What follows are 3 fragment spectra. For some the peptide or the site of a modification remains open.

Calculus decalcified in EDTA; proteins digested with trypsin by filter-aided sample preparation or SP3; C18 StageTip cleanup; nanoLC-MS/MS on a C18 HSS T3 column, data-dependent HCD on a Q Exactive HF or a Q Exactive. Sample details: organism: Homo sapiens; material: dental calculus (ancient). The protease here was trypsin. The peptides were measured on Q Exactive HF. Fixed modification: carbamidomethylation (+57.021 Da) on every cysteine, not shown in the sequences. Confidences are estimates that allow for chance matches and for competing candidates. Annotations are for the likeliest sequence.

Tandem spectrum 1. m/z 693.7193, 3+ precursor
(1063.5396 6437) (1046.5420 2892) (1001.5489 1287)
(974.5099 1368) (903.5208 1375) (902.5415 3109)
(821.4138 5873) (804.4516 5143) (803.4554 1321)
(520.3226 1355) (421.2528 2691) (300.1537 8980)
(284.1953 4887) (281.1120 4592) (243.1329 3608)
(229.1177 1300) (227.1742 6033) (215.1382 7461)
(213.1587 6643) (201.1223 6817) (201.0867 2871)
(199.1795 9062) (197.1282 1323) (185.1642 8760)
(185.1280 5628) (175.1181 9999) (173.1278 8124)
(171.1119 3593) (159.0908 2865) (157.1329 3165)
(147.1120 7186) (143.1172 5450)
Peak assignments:
147.1120	y1 +K
803.4554	y7
171.1119	b2 +GI
284.1953	b3 +I
421.2528	b4 +H
520.3226	b5 +V
821.4138	b8 +GDE
1063.5396	b10 +IE
143.1172	a2
804.4516	y7 13C
Rank 1: GIIHVGDEIEIVGLKETQK picked at isotope +1, likely; or GIIHVGDEIEIVGLKETQ(+0.98)K, long shot
The extra dalton could be deamidation or an isotope peak.

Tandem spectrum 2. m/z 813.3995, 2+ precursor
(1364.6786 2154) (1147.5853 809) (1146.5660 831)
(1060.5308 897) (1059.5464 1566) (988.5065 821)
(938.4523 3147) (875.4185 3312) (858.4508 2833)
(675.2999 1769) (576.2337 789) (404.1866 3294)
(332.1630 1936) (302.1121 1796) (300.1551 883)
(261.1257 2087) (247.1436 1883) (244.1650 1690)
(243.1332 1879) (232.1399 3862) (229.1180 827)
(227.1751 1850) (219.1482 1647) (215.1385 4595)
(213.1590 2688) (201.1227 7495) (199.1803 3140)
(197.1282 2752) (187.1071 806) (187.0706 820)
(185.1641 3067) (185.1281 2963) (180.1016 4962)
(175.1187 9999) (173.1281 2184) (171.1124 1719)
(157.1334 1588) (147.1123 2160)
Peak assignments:
175.1187	y1 +R
232.1399	y2 +G
404.1866	y4 +GD
576.2337	y6 +GD
675.2999	y7 +V
875.4185	y9 +TV
988.5065	y10 +L
1059.5464	y11 +A
1146.5660	y12 +S
1364.6786	y14 +AF
261.1257	b2 +IM(+15.99)
332.1630	b3 +A
197.1282	b2-CH4SO
Rank 1: IM(+15.99)AFSALTVVGDGDGR picked at isotope +1, near certain

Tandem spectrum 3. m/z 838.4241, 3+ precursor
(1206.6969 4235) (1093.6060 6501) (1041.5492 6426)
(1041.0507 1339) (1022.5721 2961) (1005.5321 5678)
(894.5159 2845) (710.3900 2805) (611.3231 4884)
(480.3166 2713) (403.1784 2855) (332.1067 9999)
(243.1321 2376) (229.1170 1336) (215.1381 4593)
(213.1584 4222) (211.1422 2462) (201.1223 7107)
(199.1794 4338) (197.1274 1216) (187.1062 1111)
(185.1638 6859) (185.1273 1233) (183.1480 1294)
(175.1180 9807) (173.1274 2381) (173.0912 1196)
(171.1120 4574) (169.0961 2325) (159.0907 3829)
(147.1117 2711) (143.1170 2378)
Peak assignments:
175.1180	y1 +R
611.3231	y5
710.3900	y6 +V
894.5159	y8 +AL
1022.5721	y9 +Q
1093.6060	y10 +A
1206.6969	y11 +L
1005.5321	y20++
1041.0507	y21++ +A
332.1067	b3 +TDD
143.1170	internal VA-CO
171.1120	internal VA
173.0912	internal TA
173.1274	internal TV-CO
185.1273	internal LA
185.1638	internal VL-CO
201.1223	internal TV
213.1584	internal VL
1041.5492	y21++ 13C
Rank 1: TDDVAGDGTTTATVLAQALVHEGLR picked at isotope +2, very likely